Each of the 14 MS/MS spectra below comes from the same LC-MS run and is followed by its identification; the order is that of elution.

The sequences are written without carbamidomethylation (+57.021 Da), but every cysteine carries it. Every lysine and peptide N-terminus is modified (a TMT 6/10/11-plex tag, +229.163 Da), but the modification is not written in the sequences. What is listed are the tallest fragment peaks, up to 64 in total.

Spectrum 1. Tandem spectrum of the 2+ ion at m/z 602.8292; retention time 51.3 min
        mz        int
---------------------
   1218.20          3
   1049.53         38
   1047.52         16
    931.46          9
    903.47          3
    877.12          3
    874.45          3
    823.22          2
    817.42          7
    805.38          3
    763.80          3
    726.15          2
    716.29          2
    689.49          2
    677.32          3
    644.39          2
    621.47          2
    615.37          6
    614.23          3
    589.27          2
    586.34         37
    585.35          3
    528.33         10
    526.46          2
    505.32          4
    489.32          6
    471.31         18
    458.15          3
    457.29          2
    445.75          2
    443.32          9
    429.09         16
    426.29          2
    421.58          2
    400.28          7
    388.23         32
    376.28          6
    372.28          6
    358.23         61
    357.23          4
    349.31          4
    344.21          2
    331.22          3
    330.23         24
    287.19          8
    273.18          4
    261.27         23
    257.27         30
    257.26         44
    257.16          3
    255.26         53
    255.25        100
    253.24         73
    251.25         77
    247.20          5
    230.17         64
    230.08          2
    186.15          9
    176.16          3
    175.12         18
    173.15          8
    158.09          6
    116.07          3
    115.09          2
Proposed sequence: GIQSSDGGVR
P(correct): 90%
Precursor mass error: +2.3 ppm
Order taken from the database: S5-D6
Peak annotations: y1-NH3 (158.09), y1 (175.12), cleaved tag (230.17), y2-NH3 (257.16), b1 (287.19), a2 (372.28), y4 (388.23), b2 (400.28), b3 (528.33), b4 (615.37), y7 (677.32), y8 (805.38), b6 (817.42), b7 (874.45), a8 (903.47), b8 (931.46)

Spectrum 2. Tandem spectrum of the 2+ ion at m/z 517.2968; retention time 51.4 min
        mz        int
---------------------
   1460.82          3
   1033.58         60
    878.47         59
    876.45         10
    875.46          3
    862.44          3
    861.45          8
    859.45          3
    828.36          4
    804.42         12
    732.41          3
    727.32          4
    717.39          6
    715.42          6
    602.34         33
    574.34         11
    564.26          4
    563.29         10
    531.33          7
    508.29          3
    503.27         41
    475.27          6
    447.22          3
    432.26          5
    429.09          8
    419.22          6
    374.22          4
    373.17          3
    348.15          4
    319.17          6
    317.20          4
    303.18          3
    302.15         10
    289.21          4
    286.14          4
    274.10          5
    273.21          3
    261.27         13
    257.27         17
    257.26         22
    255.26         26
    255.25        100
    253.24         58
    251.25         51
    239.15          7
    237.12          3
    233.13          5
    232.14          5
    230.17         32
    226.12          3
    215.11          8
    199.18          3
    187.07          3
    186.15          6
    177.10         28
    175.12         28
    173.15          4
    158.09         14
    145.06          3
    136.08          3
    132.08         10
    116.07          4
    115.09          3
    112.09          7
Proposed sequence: SGEVISGR
P(correct): 98%
Precursor mass error: +2.3 ppm
Order taken from the database: none
Peak annotations: Imm-R-NH3 (112.09), y1-NH3 (158.09), y1 (175.12), y2-NH3 (215.11), cleaved tag (230.17), y2 (232.14), int GEV (286.14), a1 (289.21), y3-NH3 (302.15), b1 (317.20), y3 (319.17), b2 (374.22), y4 (432.26), a3 (475.27), b3 (503.27), precursor-H2O++ (508.29), y5 (531.33), a4 (574.34), b4 (602.34), b5 (715.42), y7 (717.39), precursor (1033.58)

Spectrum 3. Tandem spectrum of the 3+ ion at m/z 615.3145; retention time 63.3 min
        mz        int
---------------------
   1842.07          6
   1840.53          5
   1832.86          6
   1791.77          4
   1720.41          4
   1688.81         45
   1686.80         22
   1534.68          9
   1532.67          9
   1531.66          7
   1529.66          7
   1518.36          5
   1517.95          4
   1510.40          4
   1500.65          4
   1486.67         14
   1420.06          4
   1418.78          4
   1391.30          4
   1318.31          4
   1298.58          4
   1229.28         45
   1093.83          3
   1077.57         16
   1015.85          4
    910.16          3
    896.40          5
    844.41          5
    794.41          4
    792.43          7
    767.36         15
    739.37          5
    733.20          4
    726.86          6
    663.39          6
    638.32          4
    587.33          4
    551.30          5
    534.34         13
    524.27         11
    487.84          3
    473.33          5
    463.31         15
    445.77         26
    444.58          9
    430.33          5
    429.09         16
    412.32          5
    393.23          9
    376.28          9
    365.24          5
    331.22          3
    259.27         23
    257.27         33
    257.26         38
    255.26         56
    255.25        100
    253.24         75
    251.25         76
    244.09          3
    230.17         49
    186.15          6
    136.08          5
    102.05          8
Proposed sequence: YMNEEREEASK
P(correct): 90%
Precursor mass error: +1.6 ppm
Order taken from the database: none
Peak annotations: Imm-E (102.05), Imm-Y (136.08), cleaved tag (230.17), a1 (365.24), y1 (376.28), b1 (393.23), y2 (463.31), b2 (524.27), y3 (534.34), b3 (638.32), y4 (663.39), a4 (739.37), b4 (767.36), y5 (792.43), b5 (896.40), y7 (1077.57)

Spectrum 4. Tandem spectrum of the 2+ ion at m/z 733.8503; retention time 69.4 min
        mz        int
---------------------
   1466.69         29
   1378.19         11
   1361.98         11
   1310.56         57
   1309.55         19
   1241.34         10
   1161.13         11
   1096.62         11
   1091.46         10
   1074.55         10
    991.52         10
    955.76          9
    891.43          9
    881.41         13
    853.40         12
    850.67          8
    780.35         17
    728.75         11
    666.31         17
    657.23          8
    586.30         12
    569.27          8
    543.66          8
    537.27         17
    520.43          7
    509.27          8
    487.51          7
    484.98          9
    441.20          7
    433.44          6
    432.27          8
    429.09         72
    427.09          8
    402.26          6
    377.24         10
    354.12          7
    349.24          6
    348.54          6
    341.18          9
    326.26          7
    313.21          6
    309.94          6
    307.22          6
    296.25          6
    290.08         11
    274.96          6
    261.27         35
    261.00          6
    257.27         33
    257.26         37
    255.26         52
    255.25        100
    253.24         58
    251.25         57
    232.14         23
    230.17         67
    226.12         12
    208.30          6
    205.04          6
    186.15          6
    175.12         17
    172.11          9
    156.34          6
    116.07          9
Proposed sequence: FCENTPAGEGR
P(correct): 90%
Precursor mass error: +2.6 ppm
Order taken from the database: P6-E9
Peak annotations: y1 (175.12), cleaved tag (230.17), y2 (232.14), a1 (349.24), b1 (377.24), a2 (509.27), b2 (537.27), y6-NH3 (569.27), y6 (586.30), b3 (666.31), b4 (780.35), a5 (853.40), b5 (881.41), precursor (1466.69)

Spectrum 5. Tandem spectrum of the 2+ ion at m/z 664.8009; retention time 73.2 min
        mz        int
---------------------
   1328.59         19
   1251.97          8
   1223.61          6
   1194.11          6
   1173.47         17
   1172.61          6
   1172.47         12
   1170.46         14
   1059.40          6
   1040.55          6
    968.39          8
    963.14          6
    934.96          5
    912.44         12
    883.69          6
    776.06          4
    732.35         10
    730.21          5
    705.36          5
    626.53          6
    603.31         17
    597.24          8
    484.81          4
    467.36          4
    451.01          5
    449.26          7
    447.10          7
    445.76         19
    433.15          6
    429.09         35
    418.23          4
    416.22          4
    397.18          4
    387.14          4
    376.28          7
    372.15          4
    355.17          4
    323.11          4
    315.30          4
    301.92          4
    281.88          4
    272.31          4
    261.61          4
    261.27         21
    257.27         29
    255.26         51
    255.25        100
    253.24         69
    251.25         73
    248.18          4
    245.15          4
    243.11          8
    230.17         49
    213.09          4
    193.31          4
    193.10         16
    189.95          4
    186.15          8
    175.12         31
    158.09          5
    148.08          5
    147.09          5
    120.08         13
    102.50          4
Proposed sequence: MGGQEFCDR
P(correct): 90%
Precursor mass error: +1.5 ppm
Order taken from the database: G3-Q4, F6-D8
Peak annotations: Imm-F (120.08), y1-NH3 (158.09), y1 (175.12), cleaved tag (230.17), b2 (418.23), y3-NH3 (433.15), y4 (597.24), b4 (603.31), b5 (732.35), y8 (968.39), precursor (1328.59)

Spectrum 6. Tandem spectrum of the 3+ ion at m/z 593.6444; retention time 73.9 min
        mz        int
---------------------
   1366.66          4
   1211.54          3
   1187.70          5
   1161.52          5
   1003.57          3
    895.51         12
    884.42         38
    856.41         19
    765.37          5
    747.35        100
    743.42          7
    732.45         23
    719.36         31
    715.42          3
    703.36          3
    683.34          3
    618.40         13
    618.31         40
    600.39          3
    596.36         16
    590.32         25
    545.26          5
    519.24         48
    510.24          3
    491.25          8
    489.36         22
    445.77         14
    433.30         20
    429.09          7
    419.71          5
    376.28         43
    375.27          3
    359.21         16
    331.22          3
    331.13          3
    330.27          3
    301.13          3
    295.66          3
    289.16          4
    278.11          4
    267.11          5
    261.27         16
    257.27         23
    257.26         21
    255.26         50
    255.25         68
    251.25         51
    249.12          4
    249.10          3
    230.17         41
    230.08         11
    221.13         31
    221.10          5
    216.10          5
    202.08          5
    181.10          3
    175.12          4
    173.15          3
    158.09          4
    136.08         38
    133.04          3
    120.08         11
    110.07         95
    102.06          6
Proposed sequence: ECVEHYNEIK
P(correct): 99%
Precursor mass error: +2.2 ppm
Order taken from the database: none
Peak annotations: Imm-E (102.06), Imm-H (110.07), Imm-C(cam) (133.04), Imm-Y (136.08), cleaved tag (230.17), int EH-H2O (249.10), int EH (267.11), int YN (278.11), int HY (301.13), a1 (331.22), b1 (359.21), y1 (376.28), y2 (489.36), a2 (491.25), b2 (519.24), a3 (590.32), y3-H2O (600.39), b3 (618.31), y3 (618.40), y4-NH3 (715.42), a4 (719.36), y4 (732.45), b4 (747.35), a5 (856.41), b5 (884.42), y5 (895.51), b7 (1161.52)

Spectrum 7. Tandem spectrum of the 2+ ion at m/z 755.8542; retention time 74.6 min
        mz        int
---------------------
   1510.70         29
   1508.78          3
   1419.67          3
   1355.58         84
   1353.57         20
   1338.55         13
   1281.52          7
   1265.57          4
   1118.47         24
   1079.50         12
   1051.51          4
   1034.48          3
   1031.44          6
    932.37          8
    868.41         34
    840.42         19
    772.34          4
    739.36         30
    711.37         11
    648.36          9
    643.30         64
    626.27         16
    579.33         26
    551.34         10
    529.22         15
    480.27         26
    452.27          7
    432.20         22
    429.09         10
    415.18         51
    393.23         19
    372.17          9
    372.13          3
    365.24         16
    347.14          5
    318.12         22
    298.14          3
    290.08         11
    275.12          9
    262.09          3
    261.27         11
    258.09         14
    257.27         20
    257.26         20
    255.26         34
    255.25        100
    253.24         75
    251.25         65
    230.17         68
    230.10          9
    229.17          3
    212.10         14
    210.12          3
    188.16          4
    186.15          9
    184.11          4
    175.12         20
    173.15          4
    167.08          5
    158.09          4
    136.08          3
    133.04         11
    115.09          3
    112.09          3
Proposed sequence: YSVCEPNPCR
P(correct): 99%
Precursor mass error: +2.1 ppm
Order taken from the database: P6-N7, P8-C9
Peak annotations: Imm-R-NH3 (112.09), Imm-C(cam) (133.04), Imm-Y (136.08), y1-NH3 (158.09), y1 (175.12), cleaved tag (230.17), y2-NH3 (318.12), int SVC (347.14), a1 (365.24), int NPC (372.13), b1 (393.23), y3-NH3 (415.18), y3 (432.20), a2 (452.27), b2 (480.27), y4-NH3 (529.22), a3 (551.34), b3 (579.33), y5-NH3 (626.27), y5 (643.30), a4 (711.37), b4 (739.36), y6 (772.34), a5 (840.42), b5 (868.41), y7 (932.37), y8 (1031.44), a7 (1051.51), b7 (1079.50), y9 (1118.47), precursor (1510.70)

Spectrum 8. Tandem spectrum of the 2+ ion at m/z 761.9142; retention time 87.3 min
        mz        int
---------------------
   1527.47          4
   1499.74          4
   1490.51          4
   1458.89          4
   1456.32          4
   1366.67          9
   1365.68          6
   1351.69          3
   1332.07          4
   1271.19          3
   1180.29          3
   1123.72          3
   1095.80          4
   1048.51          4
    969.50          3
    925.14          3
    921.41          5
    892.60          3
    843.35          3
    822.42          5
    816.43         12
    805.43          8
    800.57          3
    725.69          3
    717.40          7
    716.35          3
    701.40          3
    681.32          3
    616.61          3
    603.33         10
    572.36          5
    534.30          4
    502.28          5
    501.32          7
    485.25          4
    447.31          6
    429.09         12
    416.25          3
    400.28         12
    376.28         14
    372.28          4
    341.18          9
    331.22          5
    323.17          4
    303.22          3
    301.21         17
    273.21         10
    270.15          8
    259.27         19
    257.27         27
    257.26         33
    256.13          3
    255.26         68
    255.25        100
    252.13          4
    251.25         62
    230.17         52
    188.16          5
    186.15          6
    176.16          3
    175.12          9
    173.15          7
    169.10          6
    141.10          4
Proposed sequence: AVTAEDMEAK
P(correct): 90%
Precursor mass error: +1.6 ppm
Order taken from the database: M7-E8
Peak annotations: cleaved tag (230.17), a1 (273.21), b1 (301.21), a2 (372.28), y1 (376.28), b2 (400.28), y2 (447.31), b3 (501.32), b4 (572.36), b5 (701.40), b6 (816.43), y5 (822.42)

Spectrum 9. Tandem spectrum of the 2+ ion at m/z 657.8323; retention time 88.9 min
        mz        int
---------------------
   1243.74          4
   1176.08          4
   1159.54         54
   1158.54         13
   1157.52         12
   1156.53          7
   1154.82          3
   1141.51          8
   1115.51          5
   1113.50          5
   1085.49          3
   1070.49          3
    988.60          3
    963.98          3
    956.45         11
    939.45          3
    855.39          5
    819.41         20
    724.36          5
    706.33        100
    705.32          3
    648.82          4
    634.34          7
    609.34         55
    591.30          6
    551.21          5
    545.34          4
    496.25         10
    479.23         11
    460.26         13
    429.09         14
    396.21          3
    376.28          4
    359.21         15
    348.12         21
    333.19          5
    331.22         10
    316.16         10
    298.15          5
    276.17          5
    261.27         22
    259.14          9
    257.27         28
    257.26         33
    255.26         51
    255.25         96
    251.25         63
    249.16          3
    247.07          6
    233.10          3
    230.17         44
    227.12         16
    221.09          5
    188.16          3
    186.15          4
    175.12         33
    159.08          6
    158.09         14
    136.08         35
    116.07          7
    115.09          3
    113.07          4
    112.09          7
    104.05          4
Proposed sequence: ETMDIYGTR
P(correct): 99%
Precursor mass error: +0.9 ppm
Order taken from the database: none
Peak annotations: Imm-M (104.05), Imm-R-NH3 (112.09), Imm-Y (136.08), y1-NH3 (158.09), y1 (175.12), cleaved tag (230.17), y2-NH3 (259.14), y2 (276.17), y3-NH3 (316.16), a1 (331.22), y3 (333.19), int TMD (348.12), b1 (359.21), b2 (460.26), y4-NH3 (479.23), y4 (496.25), b3 (591.30), y5 (609.34), precursor-H2O++ (648.82), b4 (706.33), y6 (724.36), b5 (819.41), y8 (956.45)

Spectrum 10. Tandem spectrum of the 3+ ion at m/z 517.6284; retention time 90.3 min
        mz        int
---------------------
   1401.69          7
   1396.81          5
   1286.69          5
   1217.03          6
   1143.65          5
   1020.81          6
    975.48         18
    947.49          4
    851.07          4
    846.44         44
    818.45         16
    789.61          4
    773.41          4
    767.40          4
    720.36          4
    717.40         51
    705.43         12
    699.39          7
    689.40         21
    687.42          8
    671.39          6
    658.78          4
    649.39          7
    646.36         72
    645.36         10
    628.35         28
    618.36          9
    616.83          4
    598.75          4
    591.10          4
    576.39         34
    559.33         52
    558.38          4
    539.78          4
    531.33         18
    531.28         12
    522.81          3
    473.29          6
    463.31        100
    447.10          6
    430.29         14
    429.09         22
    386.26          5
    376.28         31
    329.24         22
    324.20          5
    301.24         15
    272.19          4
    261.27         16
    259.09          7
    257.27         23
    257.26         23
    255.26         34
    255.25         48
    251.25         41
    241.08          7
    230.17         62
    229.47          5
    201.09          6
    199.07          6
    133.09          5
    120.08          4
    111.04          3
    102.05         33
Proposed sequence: VTESAEELSK
P(correct): 99%
Precursor mass error: +1.8 ppm
Order taken from the database: none
Peak annotations: Imm-E (102.05), int AE (201.09), cleaved tag (230.17), int EE-H2O (241.08), int EE (259.09), a1 (301.24), b1 (329.24), y1 (376.28), b2 (430.29), y2 (463.31), a3 (531.33), y3-H2O (558.38), b3 (559.33), y3 (576.39), a4 (618.36), b4-H2O (628.35), b4 (646.36), y4-H2O (687.42), a5 (689.40), b5-H2O (699.39), y4 (705.43), b5 (717.40), a6 (818.45), b6 (846.44), a7 (947.49), b7 (975.48)

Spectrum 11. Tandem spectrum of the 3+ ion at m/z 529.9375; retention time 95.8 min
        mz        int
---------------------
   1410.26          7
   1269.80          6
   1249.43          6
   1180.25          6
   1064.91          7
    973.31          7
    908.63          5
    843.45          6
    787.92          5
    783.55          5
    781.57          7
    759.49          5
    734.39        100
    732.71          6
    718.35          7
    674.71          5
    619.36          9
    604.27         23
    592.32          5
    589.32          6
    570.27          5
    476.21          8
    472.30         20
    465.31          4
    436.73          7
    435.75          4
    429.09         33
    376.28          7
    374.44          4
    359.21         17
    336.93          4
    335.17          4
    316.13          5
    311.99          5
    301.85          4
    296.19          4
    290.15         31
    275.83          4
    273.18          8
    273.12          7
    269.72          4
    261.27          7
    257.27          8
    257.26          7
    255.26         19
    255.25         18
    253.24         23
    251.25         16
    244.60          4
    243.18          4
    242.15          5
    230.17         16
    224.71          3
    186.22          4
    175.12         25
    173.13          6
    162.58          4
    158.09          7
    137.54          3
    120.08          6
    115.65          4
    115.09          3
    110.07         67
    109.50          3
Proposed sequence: ELFDHIQADDR
P(correct): 99%
Precursor mass error: +0.9 ppm
Order taken from the database: H5-I6
Peak annotations: Imm-H (110.07), Imm-F (120.08), y1-NH3 (158.09), y1 (175.12), cleaved tag (230.17), int IQ (242.15), y2-NH3 (273.12), y2 (290.15), b1 (359.21), b2 (472.30), y4 (476.21), b8++ (592.32), y5 (604.27), b3 (619.36), b4 (734.39)

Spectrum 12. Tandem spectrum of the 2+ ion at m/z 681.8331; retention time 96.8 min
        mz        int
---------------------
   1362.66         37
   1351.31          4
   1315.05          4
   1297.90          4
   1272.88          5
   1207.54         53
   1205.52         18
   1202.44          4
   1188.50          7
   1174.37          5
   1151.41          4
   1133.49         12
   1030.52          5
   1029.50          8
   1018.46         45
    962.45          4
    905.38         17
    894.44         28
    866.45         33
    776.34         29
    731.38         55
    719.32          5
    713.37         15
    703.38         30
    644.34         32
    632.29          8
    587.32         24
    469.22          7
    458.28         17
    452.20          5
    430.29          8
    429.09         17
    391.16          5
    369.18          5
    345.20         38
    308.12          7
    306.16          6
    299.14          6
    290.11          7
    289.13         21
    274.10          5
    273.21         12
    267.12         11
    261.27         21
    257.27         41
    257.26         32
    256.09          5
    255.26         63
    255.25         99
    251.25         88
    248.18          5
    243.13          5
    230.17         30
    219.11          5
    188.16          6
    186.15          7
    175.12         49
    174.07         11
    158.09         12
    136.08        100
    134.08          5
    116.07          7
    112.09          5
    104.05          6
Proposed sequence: DLEGSYYMR
P(correct): 99%
Precursor mass error: +2.1 ppm
Order taken from the database: none
Peak annotations: Imm-M (104.05), Imm-R-NH3 (112.09), Imm-Y (136.08), y1-NH3 (158.09), y1 (175.12), cleaved tag (230.17), int LE (243.13), int EGS-H2O (256.09), int EGS (274.10), y2-NH3 (289.13), int GSY-H2O (290.11), y2 (306.16), int GSY (308.12), b1 (345.20), a2 (430.29), y3-NH3 (452.20), b2 (458.28), y3 (469.22), b3 (587.32), y4 (632.29), b4 (644.34), a5 (703.38), b5-H2O (713.37), y5 (719.32), b5 (731.38), y6 (776.34), a6 (866.45), b6 (894.44), y7 (905.38), y8 (1018.46), precursor (1362.66)

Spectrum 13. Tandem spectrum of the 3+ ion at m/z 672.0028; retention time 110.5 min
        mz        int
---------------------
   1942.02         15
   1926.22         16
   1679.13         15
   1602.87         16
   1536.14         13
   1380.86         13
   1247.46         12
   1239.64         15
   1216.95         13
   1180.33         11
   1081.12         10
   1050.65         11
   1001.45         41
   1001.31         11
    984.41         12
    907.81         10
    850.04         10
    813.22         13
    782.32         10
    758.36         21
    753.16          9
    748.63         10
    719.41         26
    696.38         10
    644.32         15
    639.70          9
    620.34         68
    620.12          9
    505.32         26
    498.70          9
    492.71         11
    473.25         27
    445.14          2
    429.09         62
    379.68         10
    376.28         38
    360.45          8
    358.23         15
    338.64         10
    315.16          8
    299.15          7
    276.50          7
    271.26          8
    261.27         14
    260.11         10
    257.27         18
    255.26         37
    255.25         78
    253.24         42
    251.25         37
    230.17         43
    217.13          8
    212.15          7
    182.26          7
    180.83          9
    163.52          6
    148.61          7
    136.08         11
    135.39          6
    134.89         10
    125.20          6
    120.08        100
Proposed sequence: QDGNNQDFFVDEK
P(correct): 99%
Precursor mass error: +1.0 ppm
Order taken from the database: G3-N4, Q6-D7
Peak annotations: Imm-F (120.08), cleaved tag (230.17), b1 (358.23), y1 (376.28), b2 (473.25), y2 (505.32), y3 (620.34), b4 (644.32), y4 (719.41), b5 (758.36), b7-NH3 (984.41), b7 (1001.45)

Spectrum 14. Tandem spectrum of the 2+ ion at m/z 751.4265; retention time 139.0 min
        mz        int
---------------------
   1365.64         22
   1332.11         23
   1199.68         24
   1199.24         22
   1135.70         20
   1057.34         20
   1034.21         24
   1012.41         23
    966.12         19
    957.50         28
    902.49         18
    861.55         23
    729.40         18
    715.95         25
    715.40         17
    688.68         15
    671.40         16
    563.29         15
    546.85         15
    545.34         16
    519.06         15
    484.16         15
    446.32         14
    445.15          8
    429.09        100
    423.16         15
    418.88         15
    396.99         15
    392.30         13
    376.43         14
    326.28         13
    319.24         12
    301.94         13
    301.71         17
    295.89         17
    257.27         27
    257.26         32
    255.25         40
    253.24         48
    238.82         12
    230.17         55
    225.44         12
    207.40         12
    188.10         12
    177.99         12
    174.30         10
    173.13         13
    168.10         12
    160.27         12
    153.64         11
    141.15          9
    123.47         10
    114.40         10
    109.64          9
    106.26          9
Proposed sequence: IQEEIDTVIGR
P(correct): 90%
Precursor mass error: +2.3 ppm
Order taken from the database: I1-E3, I5-D6, T7-R11
Peak annotations: cleaved tag (230.17), y5 (545.34), b4 (729.40), y8 (902.49), b6 (957.50)

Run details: Source organism: Cyprinodon variegatus. Sample conditions: run type: fraction series; material: liver; sex: male; TMT mix: 5 ethinyl estradiol 100 ng/L pools and 5 solvent control (DMSO) pools; time: 7 days exposure. Protein cleavage by trypsin. The mass spectrometer used for acquisition was LTQ Orbitrap Elite.